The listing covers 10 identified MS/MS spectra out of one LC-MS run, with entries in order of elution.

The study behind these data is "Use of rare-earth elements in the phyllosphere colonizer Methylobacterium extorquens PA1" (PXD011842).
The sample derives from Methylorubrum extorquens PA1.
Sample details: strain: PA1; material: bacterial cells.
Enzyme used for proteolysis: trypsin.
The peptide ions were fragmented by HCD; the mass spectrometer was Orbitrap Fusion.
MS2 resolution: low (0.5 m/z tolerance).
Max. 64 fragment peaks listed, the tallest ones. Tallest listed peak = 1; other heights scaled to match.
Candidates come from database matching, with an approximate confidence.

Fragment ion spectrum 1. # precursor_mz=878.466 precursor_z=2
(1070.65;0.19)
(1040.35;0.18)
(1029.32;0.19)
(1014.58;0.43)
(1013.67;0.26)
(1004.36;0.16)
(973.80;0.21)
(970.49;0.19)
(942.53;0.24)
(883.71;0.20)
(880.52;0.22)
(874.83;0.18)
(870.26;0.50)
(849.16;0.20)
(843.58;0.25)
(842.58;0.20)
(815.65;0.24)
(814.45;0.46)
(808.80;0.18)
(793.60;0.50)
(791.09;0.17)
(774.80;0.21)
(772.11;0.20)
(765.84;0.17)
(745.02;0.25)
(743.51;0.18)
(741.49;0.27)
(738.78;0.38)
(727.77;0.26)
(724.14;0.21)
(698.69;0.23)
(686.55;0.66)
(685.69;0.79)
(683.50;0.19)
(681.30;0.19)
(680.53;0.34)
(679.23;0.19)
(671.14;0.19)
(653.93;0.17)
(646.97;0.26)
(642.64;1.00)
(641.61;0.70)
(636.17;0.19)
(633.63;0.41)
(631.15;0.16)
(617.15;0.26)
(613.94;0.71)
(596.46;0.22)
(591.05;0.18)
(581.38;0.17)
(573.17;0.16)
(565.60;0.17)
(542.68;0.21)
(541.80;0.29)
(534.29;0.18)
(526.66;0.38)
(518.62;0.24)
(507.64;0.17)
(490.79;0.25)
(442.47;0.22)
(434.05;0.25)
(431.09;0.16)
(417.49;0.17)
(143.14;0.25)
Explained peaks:
mz,ion
143.14,a2
417.49,y3
507.64,y9++
685.69,y13++
743.51,b8
793.60,y15++
814.45,y7 or b9
942.53,b10 or y8
1013.67,y9
1070.65,b11
Peptide: AVSESGPDAKKPTALER (near certain)
Order taken from the database: A1-V2, S3-E4, S5-D8, A9-K11, P12-A14, L15-R17

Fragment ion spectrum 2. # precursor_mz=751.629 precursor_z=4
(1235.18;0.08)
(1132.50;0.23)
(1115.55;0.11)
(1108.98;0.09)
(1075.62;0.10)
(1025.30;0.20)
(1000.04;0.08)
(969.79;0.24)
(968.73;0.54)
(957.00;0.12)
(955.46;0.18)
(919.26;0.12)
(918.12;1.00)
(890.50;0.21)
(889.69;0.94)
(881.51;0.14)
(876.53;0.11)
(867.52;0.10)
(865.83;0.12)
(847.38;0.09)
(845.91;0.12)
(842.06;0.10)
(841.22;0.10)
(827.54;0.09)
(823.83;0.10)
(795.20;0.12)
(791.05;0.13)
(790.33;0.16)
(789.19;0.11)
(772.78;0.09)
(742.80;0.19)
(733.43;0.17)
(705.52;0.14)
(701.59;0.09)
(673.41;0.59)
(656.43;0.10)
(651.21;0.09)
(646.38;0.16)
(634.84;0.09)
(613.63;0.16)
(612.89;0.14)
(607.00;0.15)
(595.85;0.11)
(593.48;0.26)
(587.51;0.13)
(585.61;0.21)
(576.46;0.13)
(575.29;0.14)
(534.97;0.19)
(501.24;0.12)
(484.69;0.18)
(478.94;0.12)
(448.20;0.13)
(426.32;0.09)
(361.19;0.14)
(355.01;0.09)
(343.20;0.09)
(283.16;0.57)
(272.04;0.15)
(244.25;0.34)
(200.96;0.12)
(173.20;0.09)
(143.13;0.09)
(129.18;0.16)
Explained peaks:
mz,ion
129.18,y1-H2O
244.25,y2
426.32,b4-H2O
501.24,y4
534.97,b10++
585.61,b11++
656.43,b6-NH3 or y12++
673.41,b6
701.59,y6
733.43,y14++
827.54,b8
841.22,y16++
847.38,b17++
889.69,y17++
918.12,y18++
955.46,b9
968.73,y19++
1025.30,y20++
Peptide: KVTDTQPGQLTGPTNGPNGPRADAEWAPK (very likely)
Order taken from the database: K1-Q6, P7-G8, T14-N15, G16-P17, N18-D23, A24-E25, W26-A27, P28-K29

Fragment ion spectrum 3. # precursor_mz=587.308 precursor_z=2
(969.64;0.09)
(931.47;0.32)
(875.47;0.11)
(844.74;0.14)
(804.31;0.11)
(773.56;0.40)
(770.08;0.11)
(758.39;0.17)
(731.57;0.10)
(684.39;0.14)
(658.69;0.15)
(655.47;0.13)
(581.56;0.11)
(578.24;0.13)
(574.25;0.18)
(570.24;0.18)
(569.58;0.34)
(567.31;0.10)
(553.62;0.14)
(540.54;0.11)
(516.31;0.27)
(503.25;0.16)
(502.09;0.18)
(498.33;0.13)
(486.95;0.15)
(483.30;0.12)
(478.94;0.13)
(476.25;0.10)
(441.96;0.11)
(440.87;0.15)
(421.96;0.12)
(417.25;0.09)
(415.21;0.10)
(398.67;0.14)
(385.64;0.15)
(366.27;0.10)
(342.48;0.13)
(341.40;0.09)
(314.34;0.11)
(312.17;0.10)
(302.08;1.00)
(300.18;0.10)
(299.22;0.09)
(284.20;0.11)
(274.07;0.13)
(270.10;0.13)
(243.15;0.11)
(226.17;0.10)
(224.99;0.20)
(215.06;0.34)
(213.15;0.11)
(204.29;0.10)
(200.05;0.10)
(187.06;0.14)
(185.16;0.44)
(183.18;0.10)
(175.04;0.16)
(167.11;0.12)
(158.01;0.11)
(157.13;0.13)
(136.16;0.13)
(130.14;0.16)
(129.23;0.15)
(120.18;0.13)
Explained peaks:
mz,ion
157.13,y1-H2O
175.04,y1
215.06,a2
243.15,b2
302.08,a3
312.17,b3-H2O
417.25,y3
498.33,b5-H2O or y4-H2O
516.31,b5 or y4
773.56,y7
844.74,y8
931.47,y9
Peptide: ELSADAAVLER (near certain)
Organism: Methylorubrum extorquens; Order taken from the database: E1-L2, D5-V8, L9-E10

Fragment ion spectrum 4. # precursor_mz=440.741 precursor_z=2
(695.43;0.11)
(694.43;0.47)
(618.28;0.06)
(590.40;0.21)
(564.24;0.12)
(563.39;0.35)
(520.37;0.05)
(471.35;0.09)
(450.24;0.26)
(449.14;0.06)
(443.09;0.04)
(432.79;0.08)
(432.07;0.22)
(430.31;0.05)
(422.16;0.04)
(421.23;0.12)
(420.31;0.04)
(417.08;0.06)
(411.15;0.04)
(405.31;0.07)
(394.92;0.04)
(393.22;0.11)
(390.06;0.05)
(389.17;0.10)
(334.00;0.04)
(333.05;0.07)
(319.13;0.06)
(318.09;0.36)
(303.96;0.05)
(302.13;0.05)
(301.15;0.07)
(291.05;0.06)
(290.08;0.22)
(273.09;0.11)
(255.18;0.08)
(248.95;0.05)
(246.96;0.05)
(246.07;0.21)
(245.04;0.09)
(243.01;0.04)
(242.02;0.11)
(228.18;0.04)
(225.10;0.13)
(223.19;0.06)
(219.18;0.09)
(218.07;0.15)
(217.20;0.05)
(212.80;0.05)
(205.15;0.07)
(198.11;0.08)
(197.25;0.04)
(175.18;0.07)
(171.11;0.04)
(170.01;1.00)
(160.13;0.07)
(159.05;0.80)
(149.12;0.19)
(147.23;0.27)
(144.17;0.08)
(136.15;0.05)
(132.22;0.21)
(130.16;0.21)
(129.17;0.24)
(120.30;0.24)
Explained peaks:
mz,ion
120.30,F immonium
129.17,y1-H2O
147.23,y1
228.18,y2-H2O
246.07,y2
290.08,a2
318.09,b2
393.22,y3
450.24,y4
563.39,y5
564.24,y5 13C
694.43,y6
695.43,y6 13C
Peptide: WMLGFVK (near certain)
Order taken from the database: none

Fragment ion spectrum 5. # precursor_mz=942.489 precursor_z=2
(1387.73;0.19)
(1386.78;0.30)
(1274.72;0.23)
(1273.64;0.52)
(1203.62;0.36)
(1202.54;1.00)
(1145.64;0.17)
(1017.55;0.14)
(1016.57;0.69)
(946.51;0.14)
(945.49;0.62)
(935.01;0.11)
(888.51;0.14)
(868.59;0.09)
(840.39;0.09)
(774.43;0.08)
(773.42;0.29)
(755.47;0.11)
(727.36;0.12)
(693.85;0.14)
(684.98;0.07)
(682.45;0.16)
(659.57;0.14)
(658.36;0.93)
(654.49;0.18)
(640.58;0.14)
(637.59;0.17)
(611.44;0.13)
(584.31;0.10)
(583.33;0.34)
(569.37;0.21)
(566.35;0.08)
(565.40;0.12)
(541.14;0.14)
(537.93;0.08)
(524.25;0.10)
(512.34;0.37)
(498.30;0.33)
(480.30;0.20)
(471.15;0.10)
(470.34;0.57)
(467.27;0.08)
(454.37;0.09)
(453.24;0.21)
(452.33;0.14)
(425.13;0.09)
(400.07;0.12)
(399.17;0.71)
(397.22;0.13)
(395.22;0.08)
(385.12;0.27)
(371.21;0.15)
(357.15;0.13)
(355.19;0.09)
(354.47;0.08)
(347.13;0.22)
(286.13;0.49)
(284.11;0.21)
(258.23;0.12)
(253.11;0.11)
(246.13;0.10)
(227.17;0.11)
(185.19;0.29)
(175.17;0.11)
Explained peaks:
mz,ion
175.17,y1
185.19,a2
246.13,y2
347.13,y3
357.15,a4
385.12,b4
470.34,a5
480.30,b5-H2O
498.30,b5
583.33,a6
611.44,b6
637.59,y13++
654.49,a7
658.36,y6
682.45,b7
684.98,y14-H2O++
693.85,y14++
755.47,y7-H2O
773.42,y7
774.43,y7 13C
868.59,b9
888.51,y8
945.49,y9
946.51,y9 13C
1016.57,y10
1017.55,y10 13C
1145.64,y11
1202.54,y12
1203.62,y12 13C
1273.64,y13
1274.72,y13 13C
1386.78,y14
1387.73,y14 13C
Peptide: LVDGLLAGEAGDDPTLTAR (near certain)
Order taken from the database: L1-G4, P14-L16

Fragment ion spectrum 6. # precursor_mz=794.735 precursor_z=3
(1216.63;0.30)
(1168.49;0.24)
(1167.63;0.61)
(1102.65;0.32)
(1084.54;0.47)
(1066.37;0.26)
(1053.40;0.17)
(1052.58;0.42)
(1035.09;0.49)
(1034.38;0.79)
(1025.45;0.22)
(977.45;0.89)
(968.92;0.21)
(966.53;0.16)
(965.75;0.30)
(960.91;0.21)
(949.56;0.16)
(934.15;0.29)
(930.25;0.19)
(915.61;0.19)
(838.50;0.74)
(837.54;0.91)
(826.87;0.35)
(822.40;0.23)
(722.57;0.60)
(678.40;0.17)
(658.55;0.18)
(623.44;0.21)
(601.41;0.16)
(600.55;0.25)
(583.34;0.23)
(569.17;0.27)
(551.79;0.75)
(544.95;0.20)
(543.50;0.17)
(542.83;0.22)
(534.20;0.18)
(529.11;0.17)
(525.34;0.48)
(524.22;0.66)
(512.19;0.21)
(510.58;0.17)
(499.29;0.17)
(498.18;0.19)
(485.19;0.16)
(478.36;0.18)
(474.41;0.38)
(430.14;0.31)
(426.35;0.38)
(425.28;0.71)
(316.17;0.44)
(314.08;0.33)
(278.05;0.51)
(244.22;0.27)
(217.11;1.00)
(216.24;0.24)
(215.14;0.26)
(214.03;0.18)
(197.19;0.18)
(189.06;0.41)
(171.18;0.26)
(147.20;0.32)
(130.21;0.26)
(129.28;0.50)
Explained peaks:
mz,ion
147.20,y1
189.06,a2
217.11,b2
278.05,y2
316.17,b3
425.28,y3
430.14,b4
524.22,y4
542.83,b10-H2O++
551.79,b10++
623.44,y5
722.57,y6
826.87,y14++
837.54,y7
930.25,b17++
977.45,y17++
1034.38,y18++
1052.58,y9
1053.40,y9 13C
1102.65,b10
1167.63,y10
1168.49,y10 13C
Peptide: TDVNSTIKNEIDSQDVVVFMK (near certain)
Order taken from the database: T1-D2, S5-I7, K8-E10, S13-Q14

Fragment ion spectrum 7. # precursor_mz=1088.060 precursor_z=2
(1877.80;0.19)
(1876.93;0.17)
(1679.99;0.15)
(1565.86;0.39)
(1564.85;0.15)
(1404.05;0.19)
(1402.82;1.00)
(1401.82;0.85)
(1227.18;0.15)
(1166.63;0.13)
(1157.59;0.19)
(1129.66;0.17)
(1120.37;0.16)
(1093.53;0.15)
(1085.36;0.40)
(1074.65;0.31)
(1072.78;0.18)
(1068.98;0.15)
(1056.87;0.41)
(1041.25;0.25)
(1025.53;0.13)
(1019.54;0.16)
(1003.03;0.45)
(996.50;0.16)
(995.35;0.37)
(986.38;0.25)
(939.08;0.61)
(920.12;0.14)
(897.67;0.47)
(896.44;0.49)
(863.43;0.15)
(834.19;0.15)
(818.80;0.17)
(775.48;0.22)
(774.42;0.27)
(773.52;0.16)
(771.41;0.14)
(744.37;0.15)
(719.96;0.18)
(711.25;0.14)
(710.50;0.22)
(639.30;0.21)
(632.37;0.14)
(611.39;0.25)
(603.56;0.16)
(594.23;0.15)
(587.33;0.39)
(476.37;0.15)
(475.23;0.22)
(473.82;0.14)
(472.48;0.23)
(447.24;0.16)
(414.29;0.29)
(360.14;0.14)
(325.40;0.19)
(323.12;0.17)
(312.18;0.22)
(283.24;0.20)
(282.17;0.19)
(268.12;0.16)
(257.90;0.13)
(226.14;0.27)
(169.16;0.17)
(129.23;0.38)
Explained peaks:
mz,ion
282.17,b3-H2O
283.24,b3-NH3
472.48,y4
587.33,y5
594.23,b6-NH3
611.39,b6
773.52,y7
774.42,b7
1157.59,y11
1401.82,y13
1402.82,b13
1564.85,y14
1679.99,y15
Peptide: GNKPVDYPFAAEIADDILAR (very likely)
Organism: Methylorubrum extorquens; Order taken from the database: G1-V5, P8-F9, A10-I13, A14-D15, I17-R20

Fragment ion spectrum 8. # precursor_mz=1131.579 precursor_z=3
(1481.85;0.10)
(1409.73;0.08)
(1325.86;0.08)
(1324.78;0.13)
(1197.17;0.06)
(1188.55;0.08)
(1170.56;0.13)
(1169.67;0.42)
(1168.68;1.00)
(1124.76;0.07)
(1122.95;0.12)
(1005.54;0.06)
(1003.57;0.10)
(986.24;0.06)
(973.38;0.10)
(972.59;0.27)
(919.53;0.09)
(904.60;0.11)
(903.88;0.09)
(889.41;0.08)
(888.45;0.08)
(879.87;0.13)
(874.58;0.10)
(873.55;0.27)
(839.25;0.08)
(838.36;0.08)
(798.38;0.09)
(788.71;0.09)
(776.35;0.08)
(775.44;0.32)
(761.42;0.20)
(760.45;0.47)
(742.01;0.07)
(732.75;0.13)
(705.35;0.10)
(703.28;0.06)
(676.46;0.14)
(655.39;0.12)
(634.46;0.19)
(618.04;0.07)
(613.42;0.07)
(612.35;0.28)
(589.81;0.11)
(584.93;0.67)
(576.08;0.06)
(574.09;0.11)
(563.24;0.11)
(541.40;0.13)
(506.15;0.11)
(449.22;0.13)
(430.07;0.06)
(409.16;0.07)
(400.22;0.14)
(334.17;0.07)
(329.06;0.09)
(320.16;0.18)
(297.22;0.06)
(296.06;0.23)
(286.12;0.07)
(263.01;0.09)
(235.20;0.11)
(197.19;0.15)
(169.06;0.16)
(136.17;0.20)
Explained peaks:
mz,ion
136.17,Y immonium
286.12,y2-H2O
541.40,b5
584.93,y11++
612.35,b6
613.42,b6 13C
634.46,y12++
676.46,b12++
703.28,y6
760.45,y7
761.42,y7 13C
775.44,b7
776.35,b7 13C
873.55,y8
874.58,y8 13C
888.45,b8
903.88,b17++
972.59,y9
1003.57,b9
1168.68,y11
1169.67,y11 13C
1188.55,b11
1324.78,y13
1325.86,y13 13C
Peptide: VLPC(cam)AAYLDGQYGIDGLYVGVPVVIGENGVER (very likely)
Organism: Methylorubrum extorquens; Order taken from the database: V1-A5, G10-Q11, G13-L17, Y18-V19, P22-V23, E27-R32

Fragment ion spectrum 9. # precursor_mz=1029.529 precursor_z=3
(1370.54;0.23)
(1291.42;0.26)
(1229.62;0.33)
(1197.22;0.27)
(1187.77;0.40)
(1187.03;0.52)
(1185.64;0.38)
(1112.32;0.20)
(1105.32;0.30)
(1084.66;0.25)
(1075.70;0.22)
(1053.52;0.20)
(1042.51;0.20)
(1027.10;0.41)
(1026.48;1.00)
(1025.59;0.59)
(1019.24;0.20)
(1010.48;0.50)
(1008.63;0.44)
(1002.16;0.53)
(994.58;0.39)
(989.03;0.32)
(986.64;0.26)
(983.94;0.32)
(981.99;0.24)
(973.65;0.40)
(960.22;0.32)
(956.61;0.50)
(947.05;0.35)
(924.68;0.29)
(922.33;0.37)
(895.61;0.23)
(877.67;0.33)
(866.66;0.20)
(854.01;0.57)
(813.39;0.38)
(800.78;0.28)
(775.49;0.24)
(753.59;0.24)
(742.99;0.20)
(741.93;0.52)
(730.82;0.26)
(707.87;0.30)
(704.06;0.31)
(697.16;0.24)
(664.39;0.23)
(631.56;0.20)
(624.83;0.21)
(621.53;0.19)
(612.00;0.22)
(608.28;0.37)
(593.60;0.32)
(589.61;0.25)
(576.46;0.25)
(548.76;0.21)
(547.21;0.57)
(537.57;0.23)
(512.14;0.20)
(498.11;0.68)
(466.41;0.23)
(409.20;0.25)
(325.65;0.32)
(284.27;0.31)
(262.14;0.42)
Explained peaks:
mz,ion
262.14,y2
409.20,y3
547.21,b11++
608.28,y6
612.00,b12++
741.93,b14++
877.67,y9 or b17++
994.58,b10
1185.64,y12
Peptide: RPPADDASLAVELFGQSFPNPVGLAAGFDK (very likely)
Organism: Methylorubrum extorquens; Order taken from the database: R1-A10, L13-F14, G15-F18, P19-L24, A25-G27, D29-K30

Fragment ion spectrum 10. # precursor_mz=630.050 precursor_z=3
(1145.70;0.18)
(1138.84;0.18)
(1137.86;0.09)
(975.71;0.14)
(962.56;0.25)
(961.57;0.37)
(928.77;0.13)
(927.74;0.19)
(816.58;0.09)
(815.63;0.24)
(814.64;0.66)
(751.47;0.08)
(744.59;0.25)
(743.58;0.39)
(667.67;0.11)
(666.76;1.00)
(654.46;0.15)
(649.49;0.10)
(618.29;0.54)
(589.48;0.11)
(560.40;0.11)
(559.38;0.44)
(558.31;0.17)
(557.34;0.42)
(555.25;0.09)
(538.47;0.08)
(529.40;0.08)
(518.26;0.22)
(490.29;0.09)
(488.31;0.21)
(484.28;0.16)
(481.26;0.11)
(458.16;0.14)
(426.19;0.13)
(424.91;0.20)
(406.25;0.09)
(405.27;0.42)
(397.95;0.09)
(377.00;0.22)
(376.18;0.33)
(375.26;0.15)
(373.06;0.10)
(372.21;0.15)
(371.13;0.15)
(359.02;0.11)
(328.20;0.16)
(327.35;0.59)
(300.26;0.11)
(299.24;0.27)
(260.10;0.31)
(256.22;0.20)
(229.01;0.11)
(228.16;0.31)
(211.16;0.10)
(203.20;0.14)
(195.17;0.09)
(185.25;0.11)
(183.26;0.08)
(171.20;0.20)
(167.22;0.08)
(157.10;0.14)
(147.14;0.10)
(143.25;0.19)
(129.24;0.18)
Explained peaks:
mz,ion
143.25,a2
147.14,y1
171.20,b2
228.16,b3
260.10,y2
299.24,a4
327.35,b4
375.26,y3
424.91,b9++
426.19,b5
481.26,b10++
488.31,y4
557.34,b6
558.31,b6 13C
559.38,y5
560.40,y5 13C
618.29,y12++
654.46,b7
666.76,y13++
743.58,y7
744.59,y7 13C
751.47,b8
814.64,y8
815.63,y8 13C
927.74,y9
928.77,y9 13C
961.57,b10
962.56,b10 13C
1137.86,y11
1145.70,b12
Peptide: VAGVVMPPPLLALAALDLK (near certain)
Organism: Methylorubrum extorquens; Order taken from the database: V1-A2, L13-A14